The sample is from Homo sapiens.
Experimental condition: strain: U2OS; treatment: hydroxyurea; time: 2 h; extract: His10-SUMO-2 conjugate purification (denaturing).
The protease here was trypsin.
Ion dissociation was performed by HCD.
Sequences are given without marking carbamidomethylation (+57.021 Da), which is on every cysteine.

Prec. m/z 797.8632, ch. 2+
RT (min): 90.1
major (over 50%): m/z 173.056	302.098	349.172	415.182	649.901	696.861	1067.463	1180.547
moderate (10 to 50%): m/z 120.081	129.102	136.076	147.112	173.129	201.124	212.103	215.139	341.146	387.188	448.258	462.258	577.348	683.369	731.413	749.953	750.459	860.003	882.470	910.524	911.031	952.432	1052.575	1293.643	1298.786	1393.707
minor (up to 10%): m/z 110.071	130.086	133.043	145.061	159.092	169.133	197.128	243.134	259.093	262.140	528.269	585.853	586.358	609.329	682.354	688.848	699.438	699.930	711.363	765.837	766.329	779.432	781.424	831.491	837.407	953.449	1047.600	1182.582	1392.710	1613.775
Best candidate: (+43.01)-EELLDDNNFISDK 0.99
Chemical formula: C67H103N17O28
Theoretical neutral mass: 1593.7158 Da
Error: -2.5 ppm
Protein's organism: Homo sapiens
Measured neutral mass: 1593.712 Da
Order not fixed by the main ion series: none
Peaks accounted for:
* 147.112 = y1
* 262.140 = y2
* 349.172 = y3
* 462.258 = y4
* 609.329 = y5
* 837.407 = y7
* 952.432 = y8
* 1067.463 = y9
* 1180.547 = y10
* 1293.643 = y11
* 173.056 = b1
* 302.098 = b2
* 415.182 = b3
* 528.269 = b4
* 129.102 = y1-H2O
* 130.086 = y1-NH3
* 145.061 = a1
* 387.188 = a3
* 173.129 = internal IS-CO
* 201.124 = internal IS
* 215.139 = internal EL-CO
* 243.134 = internal EL
* 120.081 = imm F